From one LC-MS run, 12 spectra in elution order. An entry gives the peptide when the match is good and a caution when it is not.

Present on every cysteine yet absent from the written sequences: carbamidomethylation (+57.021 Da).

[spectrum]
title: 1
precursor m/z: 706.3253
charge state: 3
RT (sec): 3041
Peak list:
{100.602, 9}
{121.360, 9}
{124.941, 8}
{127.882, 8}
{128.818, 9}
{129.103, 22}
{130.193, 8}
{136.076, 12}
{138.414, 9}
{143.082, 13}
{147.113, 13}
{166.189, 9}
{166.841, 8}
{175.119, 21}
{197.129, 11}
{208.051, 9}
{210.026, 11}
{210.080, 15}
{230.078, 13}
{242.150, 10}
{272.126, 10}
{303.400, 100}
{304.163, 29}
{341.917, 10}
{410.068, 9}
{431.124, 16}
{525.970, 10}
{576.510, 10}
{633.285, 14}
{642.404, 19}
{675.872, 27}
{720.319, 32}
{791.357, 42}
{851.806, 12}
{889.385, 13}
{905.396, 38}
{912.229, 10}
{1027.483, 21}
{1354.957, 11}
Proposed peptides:
#1 AAVGDKNNAADNANASDVDER: 90%
Elemental formula: C82H133N29O37; Monoisotopic mass: 2115.9417 Da; Bond coverage: 9 of 20; Protein match: LP04613p (Dmel\CG10877, Q9VDL4); Residues: 26-46; Observed mass: 2115.954 Da
Ions assigned:
y7+ 791.357
y8+ 905.396
y6+ 720.319
y2+ 304.163
y1+ 175.119
b11+ 1027.483
y5+ 633.285
b2+ 143.082
b3+ 242.150
internal VGD 272.126

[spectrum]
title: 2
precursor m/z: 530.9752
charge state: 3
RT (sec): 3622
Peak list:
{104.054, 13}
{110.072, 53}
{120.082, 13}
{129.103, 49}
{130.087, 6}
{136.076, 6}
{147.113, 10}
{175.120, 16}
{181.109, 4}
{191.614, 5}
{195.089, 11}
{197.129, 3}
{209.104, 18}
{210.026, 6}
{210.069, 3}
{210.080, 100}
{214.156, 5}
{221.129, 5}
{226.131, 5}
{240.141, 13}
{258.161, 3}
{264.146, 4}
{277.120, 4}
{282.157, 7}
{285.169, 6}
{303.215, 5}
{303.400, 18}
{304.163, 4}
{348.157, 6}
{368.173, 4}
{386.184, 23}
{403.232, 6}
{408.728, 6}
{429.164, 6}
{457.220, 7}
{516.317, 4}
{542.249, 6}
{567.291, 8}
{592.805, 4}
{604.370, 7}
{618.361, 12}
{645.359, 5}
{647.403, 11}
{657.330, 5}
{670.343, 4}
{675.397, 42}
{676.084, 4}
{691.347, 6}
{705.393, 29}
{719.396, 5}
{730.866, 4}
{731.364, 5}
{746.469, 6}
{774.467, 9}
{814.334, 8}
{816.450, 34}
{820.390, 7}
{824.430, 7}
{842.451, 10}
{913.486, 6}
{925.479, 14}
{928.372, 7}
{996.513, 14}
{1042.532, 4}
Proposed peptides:
#1 RQPPPVVPDSEIKK selected as M+1: 99%
Elemental formula: C71H120N20O21; Monoisotopic mass: 1588.8937 Da; Bond coverage: 8 of 13; Protein match: LD05679p (Lipt1, Q8SX78); Residues: 45-58; Observed mass: 1589.904 Da (M+1 peak)
Ions assigned:
y1-H2O+ 129.103
b6+ 675.397
y7+ 816.450
b4++ 240.141
a6+ 647.403
y1+ 147.113
b7+ 774.467
y5+ 604.370
a7+ 746.469
y7++ 408.728
y1-NH3+ 130.087
b2+ 285.169
y6+ 719.396
b3++ 191.614
b11-H2O++ 592.805

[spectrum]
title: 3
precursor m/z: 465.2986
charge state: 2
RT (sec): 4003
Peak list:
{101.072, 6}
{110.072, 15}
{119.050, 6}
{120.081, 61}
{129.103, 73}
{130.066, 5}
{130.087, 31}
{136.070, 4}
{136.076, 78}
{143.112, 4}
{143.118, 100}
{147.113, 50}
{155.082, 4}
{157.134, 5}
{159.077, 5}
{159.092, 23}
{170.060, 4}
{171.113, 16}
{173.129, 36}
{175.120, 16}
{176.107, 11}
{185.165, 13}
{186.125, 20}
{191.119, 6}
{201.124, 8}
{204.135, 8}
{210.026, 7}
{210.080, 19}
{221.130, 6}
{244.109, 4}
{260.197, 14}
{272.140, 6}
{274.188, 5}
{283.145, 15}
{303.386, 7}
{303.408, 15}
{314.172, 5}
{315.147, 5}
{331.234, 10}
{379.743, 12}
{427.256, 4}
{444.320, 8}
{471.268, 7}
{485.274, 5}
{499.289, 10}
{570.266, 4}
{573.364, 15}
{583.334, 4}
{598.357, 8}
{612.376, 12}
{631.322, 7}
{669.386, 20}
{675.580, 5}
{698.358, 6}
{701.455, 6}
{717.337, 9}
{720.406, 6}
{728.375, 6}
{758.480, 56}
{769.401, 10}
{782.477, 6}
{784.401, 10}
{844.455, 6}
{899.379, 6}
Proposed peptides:
#1 GIGKEIALK selected as M+1: 99%
Elemental formula: C42H77N11O12; Monoisotopic mass: 927.5753 Da; Bond coverage: 7 of 8; Protein match: Hydroxysteroid dehydrogenase-like protein 2 (Hsdl2, Q9VB10); Residues: 20-28; Observed mass: 928.583 Da (M+1 peak)
Ions assigned:
a2+ 143.118
y1-H2O+ 129.103
y7+ 758.480
y1+ 147.113
y1-NH3+ 130.087
b7+ 669.386
b2+ 171.113
y5+ 573.364
y2+ 260.197
y7++ 379.743
y3+ 331.234
b6+ 598.357
y4+ 444.320
b8+ 782.477
y6+ 701.455
internal EIA 314.172
b5+ 485.274
internal EIAL 427.256

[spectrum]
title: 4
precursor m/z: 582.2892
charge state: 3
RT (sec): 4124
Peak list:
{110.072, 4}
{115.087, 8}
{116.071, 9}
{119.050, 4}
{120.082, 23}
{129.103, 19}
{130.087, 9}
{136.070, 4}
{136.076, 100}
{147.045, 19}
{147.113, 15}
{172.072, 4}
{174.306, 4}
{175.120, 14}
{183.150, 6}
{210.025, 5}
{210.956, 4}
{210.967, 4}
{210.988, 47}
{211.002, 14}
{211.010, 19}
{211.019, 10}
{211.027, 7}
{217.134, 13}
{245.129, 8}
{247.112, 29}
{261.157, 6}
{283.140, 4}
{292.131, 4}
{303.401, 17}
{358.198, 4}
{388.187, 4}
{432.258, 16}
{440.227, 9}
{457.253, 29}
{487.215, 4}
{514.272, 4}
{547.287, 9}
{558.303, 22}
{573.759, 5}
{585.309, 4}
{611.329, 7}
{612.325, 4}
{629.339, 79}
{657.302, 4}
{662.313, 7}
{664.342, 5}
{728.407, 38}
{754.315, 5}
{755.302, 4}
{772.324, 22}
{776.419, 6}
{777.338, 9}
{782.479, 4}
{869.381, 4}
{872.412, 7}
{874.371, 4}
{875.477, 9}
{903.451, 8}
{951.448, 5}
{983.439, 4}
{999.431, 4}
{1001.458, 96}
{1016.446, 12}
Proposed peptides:
#1 NGNKDQDPFVATPNAR selected as M+1: 99%
Elemental formula: C73H114N24O26; Monoisotopic mass: 1742.8336 Da; Bond coverage: 9 of 15; Protein match: GM14617p (Mccc1, Q9V9T5); Residues: 504-519; Observed mass: 1743.846 Da (M+1 peak)
Ions assigned:
y6+ 629.339
y7+ 728.407
y4+ 457.253
immonium F 120.082
b7+ 772.324
y5+ 558.303
y1+ 175.120
b9+ 1016.446
y4-NH3+ 440.227
y8+ 875.477
y6-H2O+ 611.329
b7-H2O+ 754.315
b8+ 869.381
b2+ 172.072
b6+ 657.302
b7-NH3+ 755.302
internal KDQD 487.215
internal PNA 283.140

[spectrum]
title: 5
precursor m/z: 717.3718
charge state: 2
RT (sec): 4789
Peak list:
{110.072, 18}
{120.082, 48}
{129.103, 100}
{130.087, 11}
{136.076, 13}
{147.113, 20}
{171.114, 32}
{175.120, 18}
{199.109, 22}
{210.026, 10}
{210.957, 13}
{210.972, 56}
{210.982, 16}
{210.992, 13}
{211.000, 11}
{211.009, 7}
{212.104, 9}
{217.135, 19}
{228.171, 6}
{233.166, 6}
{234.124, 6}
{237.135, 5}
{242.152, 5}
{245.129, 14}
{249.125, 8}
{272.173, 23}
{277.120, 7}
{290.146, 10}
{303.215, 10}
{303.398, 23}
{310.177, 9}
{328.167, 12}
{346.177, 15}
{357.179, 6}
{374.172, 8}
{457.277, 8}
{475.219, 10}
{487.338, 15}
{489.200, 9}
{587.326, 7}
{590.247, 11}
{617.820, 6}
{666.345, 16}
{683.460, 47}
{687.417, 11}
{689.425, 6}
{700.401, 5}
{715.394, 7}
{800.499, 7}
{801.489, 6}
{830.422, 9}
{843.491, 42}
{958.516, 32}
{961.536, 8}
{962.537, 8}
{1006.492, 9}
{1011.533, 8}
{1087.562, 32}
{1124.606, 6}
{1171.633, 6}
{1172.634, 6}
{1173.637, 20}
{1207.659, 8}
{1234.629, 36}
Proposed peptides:
#1 TPFEDCPVALRK selected as M+1: 99%
Elemental formula: C63H101N17O19S; Monoisotopic mass: 1431.7180 Da; Bond coverage: 9 of 11; Protein match: Glutathione S transferase T1 (GstT1, Q7K0B6); Residues: 28-39; Observed mass: 1432.729 Da (M+1 peak)
Ions assigned:
y1-H2O+ 129.103
immonium F 120.082
y6+ 683.460
y7+ 843.491
y10+ 1234.629
a2+ 171.114
y8+ 958.516
y9+ 1087.562
b2+ 199.109
y1+ 147.113
internal PF-CO 217.135
y11++ 666.345
b3+ 346.177
y4+ 487.338
internal PF 245.129
b3-H2O+ 328.167
b5+ 590.247
y1-NH3+ 130.087
y2+ 303.215
b4+ 475.219
internal PFED 489.200
internal PFE 374.172
internal FE-CO 249.125
internal FE 277.120
y10++ 617.820

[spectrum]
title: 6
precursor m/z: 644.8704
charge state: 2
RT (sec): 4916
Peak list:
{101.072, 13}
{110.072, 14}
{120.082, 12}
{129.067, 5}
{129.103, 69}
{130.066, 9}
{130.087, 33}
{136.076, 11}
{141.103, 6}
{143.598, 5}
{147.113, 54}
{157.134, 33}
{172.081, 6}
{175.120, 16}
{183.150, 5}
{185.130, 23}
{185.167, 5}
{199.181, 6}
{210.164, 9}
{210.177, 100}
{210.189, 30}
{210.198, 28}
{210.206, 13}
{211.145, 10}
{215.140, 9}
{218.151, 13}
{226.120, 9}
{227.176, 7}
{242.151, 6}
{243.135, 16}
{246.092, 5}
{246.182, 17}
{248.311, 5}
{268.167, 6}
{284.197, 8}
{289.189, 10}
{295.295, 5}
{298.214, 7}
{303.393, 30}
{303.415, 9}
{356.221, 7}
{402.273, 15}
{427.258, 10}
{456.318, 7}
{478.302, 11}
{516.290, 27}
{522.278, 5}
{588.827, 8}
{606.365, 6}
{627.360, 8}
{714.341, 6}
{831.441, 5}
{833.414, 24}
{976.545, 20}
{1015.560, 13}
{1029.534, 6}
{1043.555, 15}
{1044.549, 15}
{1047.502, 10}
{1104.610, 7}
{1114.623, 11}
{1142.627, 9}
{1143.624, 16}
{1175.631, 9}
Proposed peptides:
#1 LAQEQIQPLVK plus a sodium ion in place of a proton (+21.982 Da), site not determined: 90%
Observed mass: 1287.726 Da
Ions assigned:
y1-H2O+ 129.103
y1+ 147.113
y1-NH3+ 130.087
a2+ 157.134
b7+ 833.414
b2+ 185.130
y8+ 976.545
y2+ 246.182
b9+ 1043.555
immonium Q 101.072
a9+ 1015.560
a10+ 1114.623
b10+ 1142.627
y10+ 1175.631
y9+ 1104.610
y4+ 456.318

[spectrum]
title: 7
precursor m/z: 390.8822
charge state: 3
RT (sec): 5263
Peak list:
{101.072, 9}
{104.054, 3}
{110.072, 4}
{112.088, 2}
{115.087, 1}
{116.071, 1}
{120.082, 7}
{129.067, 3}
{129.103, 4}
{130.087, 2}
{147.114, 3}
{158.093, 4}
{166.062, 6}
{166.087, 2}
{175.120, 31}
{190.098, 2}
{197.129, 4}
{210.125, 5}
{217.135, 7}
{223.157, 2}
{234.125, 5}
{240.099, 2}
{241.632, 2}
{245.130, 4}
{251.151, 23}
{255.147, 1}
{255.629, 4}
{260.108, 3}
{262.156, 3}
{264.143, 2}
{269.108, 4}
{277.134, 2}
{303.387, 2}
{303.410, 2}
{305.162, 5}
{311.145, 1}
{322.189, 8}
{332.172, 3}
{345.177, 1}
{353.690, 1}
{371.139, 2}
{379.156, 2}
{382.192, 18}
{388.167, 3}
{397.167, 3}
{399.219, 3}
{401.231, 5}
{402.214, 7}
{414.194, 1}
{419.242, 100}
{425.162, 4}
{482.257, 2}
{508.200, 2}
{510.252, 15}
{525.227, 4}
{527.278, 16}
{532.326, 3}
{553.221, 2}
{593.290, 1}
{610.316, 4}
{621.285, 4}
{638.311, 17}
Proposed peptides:
#1 IHMQQIPFR selected as M+1: 99%
Elemental formula: C53H84N16O12S; Monoisotopic mass: 1168.6175 Da; Bond coverage: 7 of 8; Observed mass: 1169.625 Da (M+1 peak)
Ions assigned:
y3+ 419.242
y1+ 175.120
b2+ 251.151
b3+ 382.192
b5+ 638.311
b4+ 510.252
immonium Q 101.072
y2+ 322.189
internal PF-CO 217.135
y3-NH3+ 402.214
immonium F 120.082
y2-NH3+ 305.162
y3++ 210.125
y3-H2O+ 401.231
b4++ 255.629
internal PF 245.130
immonium H 110.072
y1-NH3+ 158.093
a5+ 610.316
internal HMQQ 525.227
b5-NH3+ 621.285
internal HM 269.108
internal MQ 260.108
internal HMQ 397.167
y4+ 532.326
internal MQQ 388.167
immonium M 104.054
a2+ 223.157
a4+ 482.257
immonium R-NH3 112.088
b5-NH3++ 311.145

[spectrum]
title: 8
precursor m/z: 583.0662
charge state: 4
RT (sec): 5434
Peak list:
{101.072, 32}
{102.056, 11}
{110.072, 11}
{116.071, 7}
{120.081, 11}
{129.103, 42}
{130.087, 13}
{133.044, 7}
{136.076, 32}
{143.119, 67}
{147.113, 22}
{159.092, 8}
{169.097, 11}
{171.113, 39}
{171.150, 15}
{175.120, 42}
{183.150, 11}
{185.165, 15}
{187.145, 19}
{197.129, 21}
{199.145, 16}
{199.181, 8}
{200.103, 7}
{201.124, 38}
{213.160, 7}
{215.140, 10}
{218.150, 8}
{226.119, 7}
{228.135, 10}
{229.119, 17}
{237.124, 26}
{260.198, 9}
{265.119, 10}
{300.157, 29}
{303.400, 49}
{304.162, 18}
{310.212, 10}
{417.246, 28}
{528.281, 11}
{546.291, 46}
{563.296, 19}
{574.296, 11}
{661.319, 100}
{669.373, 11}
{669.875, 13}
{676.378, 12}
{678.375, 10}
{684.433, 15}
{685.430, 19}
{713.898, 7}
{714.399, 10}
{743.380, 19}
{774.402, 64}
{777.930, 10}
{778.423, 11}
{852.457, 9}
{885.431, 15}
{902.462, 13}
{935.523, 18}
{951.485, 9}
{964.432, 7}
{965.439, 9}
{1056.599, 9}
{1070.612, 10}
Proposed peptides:
#1 AVEAPIHRPVPTSAQLDELER selected as M+1: 99%
Elemental formula: C101H166N30O33; Monoisotopic mass: 2327.2234 Da; Bond coverage: 11 of 20; Protein match: serine--tRNA ligase (SerRS-m, Q9VF85); Residues: 26-46; Observed mass: 2328.236 Da (M+1 peak)
Ions assigned:
y5+ 661.319
a2+ 143.119
y6+ 774.402
y4+ 546.291
y1+ 175.120
b2+ 171.113
internal VE-CO 201.124
immonium Q 101.072
b3+ 300.157
y3+ 417.246
internal PV 197.129
y2+ 304.162
internal VE 229.119
y7-NH3+ 885.431
y7+ 902.462
b13-H2O++ isotope 669.875
immonium E 102.056
immonium H 110.072
y4-H2O+ 528.281
internal AP 169.097
b13-H2O++ 669.373
b14++ isotope 714.399
b15++ 777.930
b13++ 678.375
b10+ 1070.612
b14++ 713.898
internal AQ 200.103

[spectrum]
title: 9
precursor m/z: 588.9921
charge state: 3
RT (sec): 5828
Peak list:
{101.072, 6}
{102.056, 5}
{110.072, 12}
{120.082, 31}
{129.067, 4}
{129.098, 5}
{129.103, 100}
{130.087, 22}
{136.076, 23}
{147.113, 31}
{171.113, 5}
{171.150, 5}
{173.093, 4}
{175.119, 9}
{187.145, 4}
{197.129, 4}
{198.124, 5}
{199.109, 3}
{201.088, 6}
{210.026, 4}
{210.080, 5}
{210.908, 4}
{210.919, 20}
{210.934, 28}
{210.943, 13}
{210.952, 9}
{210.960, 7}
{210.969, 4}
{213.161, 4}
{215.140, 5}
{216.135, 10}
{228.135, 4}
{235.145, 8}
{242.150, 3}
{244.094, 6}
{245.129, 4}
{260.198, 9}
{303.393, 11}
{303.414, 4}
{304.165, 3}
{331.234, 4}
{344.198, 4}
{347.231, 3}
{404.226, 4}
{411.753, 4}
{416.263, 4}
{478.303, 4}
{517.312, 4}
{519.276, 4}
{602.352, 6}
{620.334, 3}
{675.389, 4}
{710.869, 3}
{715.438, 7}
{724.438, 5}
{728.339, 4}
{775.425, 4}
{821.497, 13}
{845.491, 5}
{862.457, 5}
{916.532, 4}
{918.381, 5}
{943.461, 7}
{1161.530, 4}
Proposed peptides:
#1 SKKFEADHPFVFAIK selected as M+1: 99%
Elemental formula: C85H126N20O21; Monoisotopic mass: 1762.9406 Da; Bond coverage: 8 of 14; Protein match: Serpin, putative (Spn43Ab, Q9U5W8); Residues: 362-376; Observed mass: 1763.954 Da (M+1 peak)
Ions assigned:
y1-H2O+ 129.103
y1+ 147.113
immonium F 120.082
y1-NH3+ 130.087
y7+ 821.497
immonium H 110.072
b2+ 216.135
y2+ 260.198
b8+ 943.461
b2-H2O+ 198.124
y6+ 724.438
immonium E 102.056
y4+ 478.303
y3+ 331.234
internal PFV 344.198
internal PFVFAI 675.389
b2-NH3+ 199.109
y12++ 710.869

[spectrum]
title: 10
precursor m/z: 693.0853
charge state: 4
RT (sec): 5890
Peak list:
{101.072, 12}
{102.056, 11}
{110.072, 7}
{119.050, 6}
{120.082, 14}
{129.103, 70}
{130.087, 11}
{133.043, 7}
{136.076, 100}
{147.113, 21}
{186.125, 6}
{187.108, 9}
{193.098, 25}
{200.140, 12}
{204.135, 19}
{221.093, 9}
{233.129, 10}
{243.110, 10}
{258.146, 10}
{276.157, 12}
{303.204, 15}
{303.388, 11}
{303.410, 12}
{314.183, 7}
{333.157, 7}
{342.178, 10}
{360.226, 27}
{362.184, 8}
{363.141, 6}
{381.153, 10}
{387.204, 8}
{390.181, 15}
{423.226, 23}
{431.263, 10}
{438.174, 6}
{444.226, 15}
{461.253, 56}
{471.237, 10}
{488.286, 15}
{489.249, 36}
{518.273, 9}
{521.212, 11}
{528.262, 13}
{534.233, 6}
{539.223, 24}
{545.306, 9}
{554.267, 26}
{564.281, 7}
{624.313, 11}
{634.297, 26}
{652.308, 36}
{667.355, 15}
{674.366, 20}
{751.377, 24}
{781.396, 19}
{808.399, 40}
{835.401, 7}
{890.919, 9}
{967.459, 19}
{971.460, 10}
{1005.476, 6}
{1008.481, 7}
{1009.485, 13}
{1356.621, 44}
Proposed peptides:
#1 NEHGTIVGYQNAKPYEGENLMFEK selected as M+1: 99%
Elemental formula: C122H182N32O40S; Monoisotopic mass: 2767.2912 Da; Bond coverage: 16 of 23; Protein match: Glutamate dehydrogenase, mitochondrial (Gdh, P54385); Residues: 344-367; Observed mass: 2768.312 Da (M+1 peak)
Ions assigned:
immonium Y 136.076
y1-H2O+ 129.103
y11+ 1356.621
b8+ 808.399
b6+ 652.308
b6-H2O+ 634.297
y4+ 554.267
internal GY-CO 193.098
b7+ 751.377
b5+ 539.223
y3+ 423.226
y1+ 147.113
y6+ 781.396
y8+ 967.459
y5+ 667.355
immonium F 120.082
internal AK 200.140
immonium Q 101.072
y2+ 276.157
a6+ 624.313
immonium E 102.056
b5-H2O+ 521.212
y1-NH3+ 130.087
internal QN 243.110
b3+ 381.153
y2-H2O+ 258.146
b9+ 971.460
y15-NH3++ 890.919
internal GY 221.093
y14++ 835.401
internal NAK 314.183
immonium H 110.072
b4+ 438.174
b3-H2O+ 363.141

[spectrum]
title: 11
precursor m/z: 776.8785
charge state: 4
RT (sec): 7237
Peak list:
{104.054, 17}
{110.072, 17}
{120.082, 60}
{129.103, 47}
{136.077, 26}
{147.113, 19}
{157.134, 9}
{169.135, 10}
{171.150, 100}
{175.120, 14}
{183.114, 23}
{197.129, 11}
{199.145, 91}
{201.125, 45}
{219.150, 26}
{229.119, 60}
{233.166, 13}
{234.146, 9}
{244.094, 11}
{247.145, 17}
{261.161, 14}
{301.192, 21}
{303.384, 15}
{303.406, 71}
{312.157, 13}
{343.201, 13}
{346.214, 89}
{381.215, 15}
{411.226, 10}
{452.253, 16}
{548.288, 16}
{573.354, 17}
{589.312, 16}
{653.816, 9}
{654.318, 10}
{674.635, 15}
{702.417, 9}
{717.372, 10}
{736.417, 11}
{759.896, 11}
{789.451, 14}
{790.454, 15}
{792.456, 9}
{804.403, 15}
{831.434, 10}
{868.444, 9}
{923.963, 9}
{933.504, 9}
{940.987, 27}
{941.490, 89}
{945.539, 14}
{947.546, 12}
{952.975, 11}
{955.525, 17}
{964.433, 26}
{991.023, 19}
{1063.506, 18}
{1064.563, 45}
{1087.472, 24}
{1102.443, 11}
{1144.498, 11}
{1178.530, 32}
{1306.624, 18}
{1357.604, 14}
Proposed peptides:
#1 IDLSYDHENLGADAALVKDVCSGAHAFSK selected as M+1: 98%
Elemental formula: C134H207N37O46S; Monoisotopic mass: 3102.4717 Da; Bond coverage: 15 of 28; Observed mass: 3103.485 Da (M+1 peak)
Ions assigned:
b2+ 229.119
immonium F 120.082
y1-H2O+ 129.103
a2+ 201.125
y11+ 1178.530
y9+ 964.433
immonium Y 136.077
b9+ 1087.472
y1+ 147.113
y12+ 1306.624
y10+ 1063.506
immonium H 110.072
y5+ 589.312
y4+ 452.253
y3+ 381.215
y8+ 804.403
internal VKD 343.201
internal GAD 244.094
y14++ 759.896
b4-H2O+ 411.226
y7+ 717.372
y12++ isotope 654.318
y2+ 234.146
y18++ 923.963
y12++ 653.816

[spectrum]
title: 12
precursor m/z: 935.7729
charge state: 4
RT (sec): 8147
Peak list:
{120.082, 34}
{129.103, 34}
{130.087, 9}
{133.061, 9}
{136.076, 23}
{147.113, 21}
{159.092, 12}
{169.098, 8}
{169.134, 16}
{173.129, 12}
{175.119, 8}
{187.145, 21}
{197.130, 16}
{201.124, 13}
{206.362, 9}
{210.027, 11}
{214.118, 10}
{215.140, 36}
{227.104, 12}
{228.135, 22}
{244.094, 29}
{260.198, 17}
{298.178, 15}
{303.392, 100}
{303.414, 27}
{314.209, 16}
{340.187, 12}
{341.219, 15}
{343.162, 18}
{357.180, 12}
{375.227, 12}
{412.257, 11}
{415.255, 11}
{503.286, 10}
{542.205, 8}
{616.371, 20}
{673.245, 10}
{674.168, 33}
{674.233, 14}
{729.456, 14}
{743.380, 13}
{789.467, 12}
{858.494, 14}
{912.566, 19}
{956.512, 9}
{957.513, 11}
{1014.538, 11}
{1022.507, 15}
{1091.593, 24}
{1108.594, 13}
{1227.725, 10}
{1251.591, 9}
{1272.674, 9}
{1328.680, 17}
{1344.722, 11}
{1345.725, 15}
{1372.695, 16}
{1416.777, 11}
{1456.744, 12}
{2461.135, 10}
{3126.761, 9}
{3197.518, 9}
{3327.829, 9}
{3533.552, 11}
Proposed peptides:
#1 LTTVEVNDKTGIATLTM[Oxidation]NRPPVN[Deamidated]GLNLELLQDLK selected as M+2: 45%
#2 LTTVEVN[Deamidated]DKTGIATLTM[Oxidation]NRPPVNGLNLELLQDLK selected as M+2: 15%
#3 LTTVEVNDKTGIATLTM[Oxidation]NRPPVNGLNLELLQDLK selected as M+3: 15%
#4 LTTVEVNDKTGIATLTM[Oxidation]N[Deamidated]RPPVNGLNLELLQDLK selected as M+2: 5%
The extra dalton could be deamidation or an isotope peak.
Protein match: Enoyl-CoA delta isomerase 1, mitochondrial (Dmel\CG4598, Q9VL68); Residues: 25-58; Observed mass: 3739.062 Da (M+2 peak)
Ions assigned, assuming the first:
b2+ 215.140
y1-H2O+ 129.103
y19++ 1091.593
a2+ 187.145
y1+ 147.113
y5+ 616.371
internal EVN 343.162
y2+ 260.198
b2-H2O+ 197.130
b3-H2O+ 298.178
internal LNL 341.219
y7+ 858.494
y6+ 729.456
y30+++ 1108.594
y3+ 375.227
internal NLE 357.180
b4+ 415.255
y4+ 503.286
y1-NH3+ 130.087

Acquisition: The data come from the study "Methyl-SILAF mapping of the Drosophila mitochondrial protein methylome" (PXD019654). The sample comes from Drosophila melanogaster. Cleaved with trypsin. The fragmentation method was HCD.